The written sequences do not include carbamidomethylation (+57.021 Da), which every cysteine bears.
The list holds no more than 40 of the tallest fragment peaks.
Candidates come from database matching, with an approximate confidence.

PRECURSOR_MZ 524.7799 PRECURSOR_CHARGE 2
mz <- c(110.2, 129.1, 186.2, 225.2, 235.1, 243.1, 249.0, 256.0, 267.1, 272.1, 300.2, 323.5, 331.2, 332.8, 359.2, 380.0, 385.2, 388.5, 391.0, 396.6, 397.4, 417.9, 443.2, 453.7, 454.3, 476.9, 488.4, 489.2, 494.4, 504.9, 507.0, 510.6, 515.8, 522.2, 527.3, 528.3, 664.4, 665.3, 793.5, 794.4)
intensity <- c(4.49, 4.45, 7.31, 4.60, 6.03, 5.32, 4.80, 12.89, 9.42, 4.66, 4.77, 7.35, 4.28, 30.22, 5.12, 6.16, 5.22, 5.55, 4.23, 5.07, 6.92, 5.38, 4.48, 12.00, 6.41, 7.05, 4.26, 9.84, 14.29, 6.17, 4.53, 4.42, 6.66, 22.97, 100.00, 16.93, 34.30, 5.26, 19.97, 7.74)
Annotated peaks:
272.1	y(2)
359.2	y(3)
527.3	y(5)
664.4	y(6)
332.8	y(6)^2+
793.5	y(7)
397.4	y(7)^2+
453.7	y(8)^2+
489.2	y(9)^2+
256.0	b(3)
385.2	b(4)
522.2	b(5)
494.4	a(5)
515.8	prec-H2O^2+
110.2	immonium H
528.3	y(5) isotope
665.3	y(6) isotope
794.4	y(7) isotope
Proposed peptide: AAIEHPASPR, near certain, 99%
Share of listed intensity explained: 72%
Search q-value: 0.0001
Species: Methylorubrum extorquens
Observed mass: 1047.545 Da
Order not fixed by the main ion series: P6-A7, P9-R10

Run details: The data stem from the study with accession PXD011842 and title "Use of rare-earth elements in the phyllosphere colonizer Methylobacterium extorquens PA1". Origin (species): Methylorubrum extorquens PA1. Recorded for this sample: strain: PA1; material: bacterial cells. Enzymatic digestion was performed using trypsin. Acquisition details: instrument Orbitrap Fusion, fragmentation HCD. Fragment m/z values are accurate only to about 0.5.